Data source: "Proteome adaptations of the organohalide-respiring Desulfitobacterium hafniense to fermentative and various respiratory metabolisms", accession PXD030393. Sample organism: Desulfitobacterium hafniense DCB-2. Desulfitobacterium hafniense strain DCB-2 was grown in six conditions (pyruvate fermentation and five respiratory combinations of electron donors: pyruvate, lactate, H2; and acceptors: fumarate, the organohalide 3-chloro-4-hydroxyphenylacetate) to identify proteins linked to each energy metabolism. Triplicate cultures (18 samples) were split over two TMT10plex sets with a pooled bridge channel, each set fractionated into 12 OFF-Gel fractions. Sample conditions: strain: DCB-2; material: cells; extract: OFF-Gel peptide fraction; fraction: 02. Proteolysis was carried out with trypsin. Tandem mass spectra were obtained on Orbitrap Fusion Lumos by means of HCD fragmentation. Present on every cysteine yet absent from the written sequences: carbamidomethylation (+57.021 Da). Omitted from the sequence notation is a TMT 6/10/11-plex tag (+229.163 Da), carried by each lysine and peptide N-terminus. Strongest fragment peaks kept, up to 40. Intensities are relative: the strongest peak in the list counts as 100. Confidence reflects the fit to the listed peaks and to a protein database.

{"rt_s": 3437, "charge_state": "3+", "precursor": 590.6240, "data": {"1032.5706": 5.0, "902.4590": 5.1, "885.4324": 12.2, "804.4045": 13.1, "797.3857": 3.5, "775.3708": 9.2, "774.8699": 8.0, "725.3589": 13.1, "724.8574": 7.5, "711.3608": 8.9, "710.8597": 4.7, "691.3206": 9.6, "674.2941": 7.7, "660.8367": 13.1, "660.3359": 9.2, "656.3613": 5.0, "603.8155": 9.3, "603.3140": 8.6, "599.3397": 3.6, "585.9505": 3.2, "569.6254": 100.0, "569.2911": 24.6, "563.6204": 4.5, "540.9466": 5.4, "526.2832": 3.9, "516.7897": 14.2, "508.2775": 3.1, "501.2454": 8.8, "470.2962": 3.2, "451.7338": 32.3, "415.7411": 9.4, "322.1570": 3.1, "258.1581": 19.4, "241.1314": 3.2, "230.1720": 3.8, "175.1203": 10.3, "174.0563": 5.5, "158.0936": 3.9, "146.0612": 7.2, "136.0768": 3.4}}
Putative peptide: TREGNDLW[Trp->Kynurenin]NEM[Oxidation]R - 0.90
Elemental formula: C69[13C]4H117N22[15N]O26S | Species: Desulfitobacterium hafniense
Peak labels:
158.0936  y1-NH3
175.1203  y1
230.1720  cleaved tag
258.1581  y2-CH4SO
322.1570  y2
451.7338  b6++
470.2962  b2-NH3
501.2454  y4-CH4SO
508.2775  b7++
569.2911  parent-CH4SO+++
599.3397  b3-NH3
603.3140  b8++
603.8155  b8++ isotope
656.3613  b4-NH3
660.3359  b9++
660.8367  b9++ isotope
691.3206  y5-CH4SO
724.8574  b10++
725.3589  b10++ isotope
804.4045  y6-CH4SO
885.4324  b6-NH3
902.4590  b6